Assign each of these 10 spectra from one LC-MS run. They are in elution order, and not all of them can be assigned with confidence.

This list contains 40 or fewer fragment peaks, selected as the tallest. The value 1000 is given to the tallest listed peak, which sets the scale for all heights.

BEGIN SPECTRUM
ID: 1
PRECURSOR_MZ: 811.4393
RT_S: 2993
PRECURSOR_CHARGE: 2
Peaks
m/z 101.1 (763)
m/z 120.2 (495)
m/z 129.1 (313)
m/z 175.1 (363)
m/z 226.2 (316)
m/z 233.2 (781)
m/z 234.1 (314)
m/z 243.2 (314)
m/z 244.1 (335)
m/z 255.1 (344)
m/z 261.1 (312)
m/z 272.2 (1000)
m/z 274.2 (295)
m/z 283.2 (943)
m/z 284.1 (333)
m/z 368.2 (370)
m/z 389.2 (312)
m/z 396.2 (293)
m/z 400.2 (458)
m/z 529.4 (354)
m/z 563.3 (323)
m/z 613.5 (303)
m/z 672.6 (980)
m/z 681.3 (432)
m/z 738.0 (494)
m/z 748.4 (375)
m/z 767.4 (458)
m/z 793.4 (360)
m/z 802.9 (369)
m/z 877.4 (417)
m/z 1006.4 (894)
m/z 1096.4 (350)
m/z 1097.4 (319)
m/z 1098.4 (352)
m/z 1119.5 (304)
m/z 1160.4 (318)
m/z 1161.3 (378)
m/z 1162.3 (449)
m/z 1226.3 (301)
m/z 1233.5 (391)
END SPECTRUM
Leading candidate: FLQNLEEK(+57.02)YKPR - 75%
Peak annotations: 175.1: y1, 233.2: a2, 243.2: b2-H2O, 261.1: b2, 272.2: y2, 389.2: b3, 400.2: y3, 563.3: y4, 681.3: y10²⁺, 738.0: y11²⁺, 748.4: y5, 877.4: y6, 1006.4: y7, 1119.5: y8, 1233.5: y9

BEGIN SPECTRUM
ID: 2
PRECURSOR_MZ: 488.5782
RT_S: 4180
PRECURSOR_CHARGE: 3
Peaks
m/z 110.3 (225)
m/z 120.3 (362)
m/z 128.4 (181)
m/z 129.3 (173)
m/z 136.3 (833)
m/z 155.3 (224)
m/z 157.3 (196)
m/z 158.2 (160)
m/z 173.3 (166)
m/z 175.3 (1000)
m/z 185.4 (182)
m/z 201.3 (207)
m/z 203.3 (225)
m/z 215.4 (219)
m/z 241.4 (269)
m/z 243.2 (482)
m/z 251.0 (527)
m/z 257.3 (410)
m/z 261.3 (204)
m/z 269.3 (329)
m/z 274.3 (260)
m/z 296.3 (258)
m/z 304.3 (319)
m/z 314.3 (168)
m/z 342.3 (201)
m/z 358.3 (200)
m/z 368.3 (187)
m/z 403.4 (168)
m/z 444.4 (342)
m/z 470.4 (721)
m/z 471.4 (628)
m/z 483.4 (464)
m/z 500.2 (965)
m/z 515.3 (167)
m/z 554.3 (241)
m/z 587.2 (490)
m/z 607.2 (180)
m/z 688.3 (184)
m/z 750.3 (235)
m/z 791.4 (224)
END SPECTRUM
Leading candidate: (+42.01)-LLVDAC(+57.02)YSPVER - 90%
Chemical formula: C64H102N16O21S; Explained intensity: 36%; Bonds covered: 9 of 11; Stretches of unproven order: L1-L2, D4-A5
Peak annotations: 136.3: imm(Y), 175.3: y1, 269.3: b2, 304.3: y2, 368.3: b3, 403.4: y3, 500.2: y4, 554.3: b5, 587.2: y5, 750.3: y6

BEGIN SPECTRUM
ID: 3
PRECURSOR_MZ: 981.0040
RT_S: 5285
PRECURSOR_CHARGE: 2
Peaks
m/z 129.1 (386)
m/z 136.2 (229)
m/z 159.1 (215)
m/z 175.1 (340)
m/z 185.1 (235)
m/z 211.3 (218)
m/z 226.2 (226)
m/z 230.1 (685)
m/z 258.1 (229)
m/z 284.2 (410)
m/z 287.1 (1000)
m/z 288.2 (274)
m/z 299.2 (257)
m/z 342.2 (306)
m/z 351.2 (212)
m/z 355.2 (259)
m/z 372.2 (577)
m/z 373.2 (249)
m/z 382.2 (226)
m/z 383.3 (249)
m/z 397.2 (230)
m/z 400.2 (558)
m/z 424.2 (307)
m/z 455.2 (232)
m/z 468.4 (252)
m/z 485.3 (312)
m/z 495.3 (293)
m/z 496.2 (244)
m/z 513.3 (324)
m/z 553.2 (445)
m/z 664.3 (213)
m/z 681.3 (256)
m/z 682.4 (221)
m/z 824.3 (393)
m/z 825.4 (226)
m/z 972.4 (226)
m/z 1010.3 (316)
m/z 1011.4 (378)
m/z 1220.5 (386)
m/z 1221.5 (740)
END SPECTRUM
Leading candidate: TQGLLLDPIWE(+14.02)QENYK - 90%
Chemical formula: C90H137N21O28; Explained intensity: 53%; Bonds covered: 10 of 15; From protein: Putative major capsid protein (SPN3US_0075, G5DEG8); Stretches of unproven order: T1-Q2, L6-D7, P8-I9, N14-K16
Peak annotations: 129.1: y1-H2O, 136.2: imm(Y), 159.1: imm(W), 230.1: b2, 287.1: b3, 382.2: b4-H2O, 383.3: b4-NH3, 400.2: b4, 424.2: y3, 485.3: a5, 495.3: b5-H2O, 513.3: b5, 553.2: y4, 664.3: y5-NH3, 681.3: y5, 824.3: y6, 825.4: y6 M+1, 1010.3: y7, 1220.5: y9

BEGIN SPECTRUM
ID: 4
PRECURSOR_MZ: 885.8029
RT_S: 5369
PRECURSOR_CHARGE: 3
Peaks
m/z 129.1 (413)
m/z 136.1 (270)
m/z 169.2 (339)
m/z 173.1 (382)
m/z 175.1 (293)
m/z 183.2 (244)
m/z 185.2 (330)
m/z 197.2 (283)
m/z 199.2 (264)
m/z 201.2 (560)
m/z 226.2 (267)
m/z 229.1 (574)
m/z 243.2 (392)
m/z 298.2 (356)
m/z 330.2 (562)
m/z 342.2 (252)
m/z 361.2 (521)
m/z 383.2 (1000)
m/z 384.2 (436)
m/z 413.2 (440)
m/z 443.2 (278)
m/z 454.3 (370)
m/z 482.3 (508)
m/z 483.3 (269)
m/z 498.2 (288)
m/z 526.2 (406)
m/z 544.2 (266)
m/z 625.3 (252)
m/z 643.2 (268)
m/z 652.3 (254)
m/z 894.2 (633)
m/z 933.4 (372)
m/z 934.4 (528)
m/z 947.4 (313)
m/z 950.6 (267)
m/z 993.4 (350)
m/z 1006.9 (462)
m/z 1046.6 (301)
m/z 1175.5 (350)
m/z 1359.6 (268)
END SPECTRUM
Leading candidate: EADDLVLIALNKPVGIVSTTEDGER via the M+1 peak - 90%
Chemical formula: C114H192N30O42; Explained intensity: 32%; Bonds covered: 8 of 24; Stretches of unproven order: E1-A2, D3-L5, L7-K12, P13-I16, S18-D22, G23-E24
Peak annotations: 173.1: a2, 175.1: y1, 183.2: b2-H2O, 201.2: b2, 361.2: y3, 526.2: b5-H2O, 544.2: b5, 625.3: b6-H2O, 643.2: b6, 894.2: y8, 993.4: y9, 1006.9: y19²⁺, 1359.6: y13

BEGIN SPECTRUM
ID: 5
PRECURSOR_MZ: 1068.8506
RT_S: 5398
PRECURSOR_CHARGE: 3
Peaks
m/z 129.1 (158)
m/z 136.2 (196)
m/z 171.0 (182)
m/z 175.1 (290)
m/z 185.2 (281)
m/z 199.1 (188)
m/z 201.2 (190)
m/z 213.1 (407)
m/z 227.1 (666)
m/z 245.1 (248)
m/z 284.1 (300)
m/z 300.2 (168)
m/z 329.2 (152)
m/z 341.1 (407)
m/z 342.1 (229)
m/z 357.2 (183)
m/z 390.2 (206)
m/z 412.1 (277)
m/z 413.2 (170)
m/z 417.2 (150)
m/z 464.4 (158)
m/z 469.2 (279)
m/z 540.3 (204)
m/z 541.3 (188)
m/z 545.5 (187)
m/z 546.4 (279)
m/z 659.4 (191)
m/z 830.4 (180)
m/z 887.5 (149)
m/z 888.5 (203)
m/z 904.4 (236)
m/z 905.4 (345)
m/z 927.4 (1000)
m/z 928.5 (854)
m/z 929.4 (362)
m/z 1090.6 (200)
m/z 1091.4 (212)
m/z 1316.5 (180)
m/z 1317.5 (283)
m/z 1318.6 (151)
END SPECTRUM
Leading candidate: (+42.01)-VAAGAGASNYINTIAVEDEPEYPGNLELER - 90%
Chemical formula: C139H214N36O51; Explained intensity: 47%; Bonds covered: 15 of 29; Stretches of unproven order: V1-A2, S8-Y10, I11-E19, P20-E21, G24-N25, L28-E29
Peak annotations: 136.2: imm(Y), 171.0: b4²⁺, 175.1: y1, 213.1: b2, 284.1: b3, 341.1: b4, 412.1: b5, 417.2: y3, 464.4: y8²⁺, 469.2: b6, 540.3: b7, 546.4: y4, 659.4: y5, 830.4: y7, 904.4: b10, 927.4: y8, 1090.6: y9, 1316.5: y11

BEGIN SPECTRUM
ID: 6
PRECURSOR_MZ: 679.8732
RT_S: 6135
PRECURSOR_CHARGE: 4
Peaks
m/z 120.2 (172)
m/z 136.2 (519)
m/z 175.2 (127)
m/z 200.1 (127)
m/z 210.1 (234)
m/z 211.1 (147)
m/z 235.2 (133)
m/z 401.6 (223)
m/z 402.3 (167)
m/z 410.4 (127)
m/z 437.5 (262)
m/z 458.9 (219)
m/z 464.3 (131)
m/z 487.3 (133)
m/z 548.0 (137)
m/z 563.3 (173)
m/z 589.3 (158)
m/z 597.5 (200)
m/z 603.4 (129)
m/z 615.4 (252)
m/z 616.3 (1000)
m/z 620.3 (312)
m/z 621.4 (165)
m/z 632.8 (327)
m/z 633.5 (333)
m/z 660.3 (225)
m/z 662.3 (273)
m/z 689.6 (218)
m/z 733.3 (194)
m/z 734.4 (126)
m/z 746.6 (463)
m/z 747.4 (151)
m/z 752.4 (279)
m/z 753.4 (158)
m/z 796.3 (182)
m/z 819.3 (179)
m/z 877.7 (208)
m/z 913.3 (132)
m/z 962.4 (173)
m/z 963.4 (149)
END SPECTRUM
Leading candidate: QHLAGLISAAYVNIAVNEVHQLAQR via the M+1 peak - 95%
Chemical formula: C120H195N37O35; Explained intensity: 48%; Bonds covered: 13 of 24; From protein: Uncharacterized protein (SPN3US_0213, G5DEV6); Stretches of unproven order: Q1-L6, S8-A9, I14-A15, N17-V19, L22-Q24
Peak annotations: 136.2: imm(Y), 175.2: y1, 487.3: y4, 548.0: y9²⁺, 563.3: b11²⁺, 597.5: y10²⁺, 615.4: y5, 620.3: b6, 621.4: b6 M+1, 632.8: y17³⁺ or y11²⁺, 689.6: y12²⁺, 733.3: b7, 746.6: y13²⁺, 752.4: y6, 753.4: y6 M+1, 796.3: y14²⁺, 877.7: y15²⁺, 913.3: y16²⁺, 962.4: b10 or y8-H2O

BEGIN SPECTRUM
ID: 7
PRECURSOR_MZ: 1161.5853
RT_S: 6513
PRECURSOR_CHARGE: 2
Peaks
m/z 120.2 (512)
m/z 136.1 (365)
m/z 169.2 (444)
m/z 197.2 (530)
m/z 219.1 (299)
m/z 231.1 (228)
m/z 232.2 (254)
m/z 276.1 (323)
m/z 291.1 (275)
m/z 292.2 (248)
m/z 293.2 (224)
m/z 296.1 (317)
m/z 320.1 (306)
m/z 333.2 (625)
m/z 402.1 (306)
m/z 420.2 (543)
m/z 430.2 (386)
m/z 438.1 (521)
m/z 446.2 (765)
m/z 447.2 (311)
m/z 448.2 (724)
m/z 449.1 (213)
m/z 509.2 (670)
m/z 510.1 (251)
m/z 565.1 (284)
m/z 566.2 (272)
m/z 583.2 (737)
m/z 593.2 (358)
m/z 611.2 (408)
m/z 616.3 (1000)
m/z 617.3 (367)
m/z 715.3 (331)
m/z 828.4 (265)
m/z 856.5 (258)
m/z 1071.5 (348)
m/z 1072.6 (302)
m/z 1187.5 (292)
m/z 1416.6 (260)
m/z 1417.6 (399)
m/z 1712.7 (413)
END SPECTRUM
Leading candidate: N(+0.98)GFAGYPVVTEDNELVGIITGR - 95%
Chemical formula: C103H160N26O35; Explained intensity: 55%; Bonds covered: 11 of 21; Stretches of unproven order: N1-F3, A4-G5, P7-V9, T10-D12, N13-E14, G17-I18, G21-R22
Peak annotations: 120.2: imm(F), 136.1: imm(Y), 232.2: y2, 320.1: b3, 333.2: y3, 430.2: b5-H2O, 446.2: y4, 447.2: y4 M+1, 448.2: b5, 449.1: b5 M+1, 583.2: a6, 593.2: b6-H2O, 611.2: b6, 616.3: y6, 617.3: y6 M+1, 715.3: y7, 828.4: y8, 856.5: y16²⁺, 1071.5: y10, 1416.6: y13

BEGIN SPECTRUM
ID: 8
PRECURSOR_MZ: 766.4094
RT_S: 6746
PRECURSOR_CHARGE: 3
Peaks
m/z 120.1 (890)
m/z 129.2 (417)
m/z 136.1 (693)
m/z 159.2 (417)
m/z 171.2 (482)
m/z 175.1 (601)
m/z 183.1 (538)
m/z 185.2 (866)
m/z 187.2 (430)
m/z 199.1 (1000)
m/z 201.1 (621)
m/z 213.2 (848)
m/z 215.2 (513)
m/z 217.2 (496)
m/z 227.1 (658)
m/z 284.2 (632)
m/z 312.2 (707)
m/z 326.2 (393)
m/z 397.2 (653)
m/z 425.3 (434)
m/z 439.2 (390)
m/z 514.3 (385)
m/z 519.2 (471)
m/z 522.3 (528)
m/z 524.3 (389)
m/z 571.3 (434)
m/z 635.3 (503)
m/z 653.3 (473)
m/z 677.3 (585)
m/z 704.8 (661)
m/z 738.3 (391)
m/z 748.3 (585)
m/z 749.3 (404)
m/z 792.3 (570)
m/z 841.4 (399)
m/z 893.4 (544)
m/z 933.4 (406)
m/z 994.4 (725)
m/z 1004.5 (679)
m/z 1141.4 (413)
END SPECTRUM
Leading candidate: VLALTTDGGVTLWTQ(+0.98)SDLLHR - 90%
Chemical formula: C102H165N27O33; Explained intensity: 32%; Bonds covered: 10 of 20; Stretches of unproven order: V1-L2, T5-D7, G8-T11, W13-S16, D17-L18
Peak annotations: 159.2: imm(W), 175.1: y1, 185.2: a2, 213.2: b2, 284.2: b3, 312.2: y2, 397.2: b4, 425.3: y3, 571.3: b12²⁺, 635.3: y10²⁺, 653.3: y5, 792.3: y14²⁺

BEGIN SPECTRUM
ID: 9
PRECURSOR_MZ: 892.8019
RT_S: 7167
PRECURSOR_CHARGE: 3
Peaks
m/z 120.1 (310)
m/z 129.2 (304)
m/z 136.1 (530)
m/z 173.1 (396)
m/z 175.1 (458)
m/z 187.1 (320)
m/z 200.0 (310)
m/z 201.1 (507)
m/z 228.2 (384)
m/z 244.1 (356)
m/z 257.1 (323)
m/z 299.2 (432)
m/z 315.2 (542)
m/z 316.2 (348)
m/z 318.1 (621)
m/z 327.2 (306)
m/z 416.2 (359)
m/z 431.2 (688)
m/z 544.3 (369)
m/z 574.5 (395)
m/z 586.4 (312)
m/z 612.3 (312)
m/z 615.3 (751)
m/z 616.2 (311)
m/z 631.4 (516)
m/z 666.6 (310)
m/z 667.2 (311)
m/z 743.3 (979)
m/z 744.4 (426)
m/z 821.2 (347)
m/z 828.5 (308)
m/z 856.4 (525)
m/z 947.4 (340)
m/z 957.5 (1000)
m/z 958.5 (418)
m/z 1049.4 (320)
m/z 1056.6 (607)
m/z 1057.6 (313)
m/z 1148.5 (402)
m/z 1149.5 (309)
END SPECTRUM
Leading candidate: LDNETM(+15.99)TLDVIASSLVTLQALNAAR via the M+1 peak - 90%
Chemical formula: C113H195N31O41S; Explained intensity: 58%; Bonds covered: 12 of 24; Stretches of unproven order: L1-T7, L8-D9, I11-A12, S13-L15, N22-A24
Peak annotations: 175.1: y1, 201.1: a2, 299.2: y3-H2O, 315.2: a3, 431.2: y4, 544.3: y5, 615.3: y6, 616.2: y6 M+1, 667.2: b12²⁺, 743.3: y7, 744.4: y7 M+1, 821.2: b7, 856.4: y8, 957.5: y9, 958.5: y9 M+1, 1049.4: b9, 1056.6: y10, 1057.6: y10 M+1, 1148.5: b10, 1149.5: b10 M+1

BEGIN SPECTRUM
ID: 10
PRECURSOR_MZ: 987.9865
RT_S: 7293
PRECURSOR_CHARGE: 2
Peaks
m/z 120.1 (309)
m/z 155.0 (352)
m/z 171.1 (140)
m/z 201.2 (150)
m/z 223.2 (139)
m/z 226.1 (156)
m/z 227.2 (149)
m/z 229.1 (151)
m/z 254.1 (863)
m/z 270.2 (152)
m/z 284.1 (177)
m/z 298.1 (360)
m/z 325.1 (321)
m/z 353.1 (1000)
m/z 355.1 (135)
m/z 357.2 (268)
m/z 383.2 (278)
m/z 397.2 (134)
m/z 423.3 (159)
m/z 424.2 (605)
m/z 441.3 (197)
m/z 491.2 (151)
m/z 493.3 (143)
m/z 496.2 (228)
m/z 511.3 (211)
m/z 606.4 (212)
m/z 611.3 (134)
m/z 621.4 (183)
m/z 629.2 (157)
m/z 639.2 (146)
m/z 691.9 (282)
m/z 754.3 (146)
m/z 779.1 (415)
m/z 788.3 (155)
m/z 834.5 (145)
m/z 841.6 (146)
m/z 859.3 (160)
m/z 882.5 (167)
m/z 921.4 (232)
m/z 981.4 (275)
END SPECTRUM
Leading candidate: (+26.02)-AGVVASQDQVDDLLDSLGF - 90%
Explained intensity: 54%; Bonds covered: 11 of 18; Stretches of unproven order: A1-G2, D11-D15, S16-L17, G18-F19
Peak annotations: 120.1: imm(F), 155.0: b2, 223.2: y2, 226.1: a3, 254.1: b3, 325.1: a4, 353.1: b4, 423.3: y4, 424.2: b5, 493.3: b6-H2O, 511.3: b6, 611.3: a7, 621.4: b7-H2O, 639.2: b7, 754.3: b8, 882.5: b9, 981.4: b10

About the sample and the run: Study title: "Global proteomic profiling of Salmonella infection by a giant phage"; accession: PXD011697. Sample from Salmonella phage SPN3US. The sample: material: cells; medium: M9CA medium with glucose. The digest was prepared with trypsin. Source instrument: Orbitrap Fusion Lumos. Fragments were measured at unit resolution, so match them within 0.5 m/z.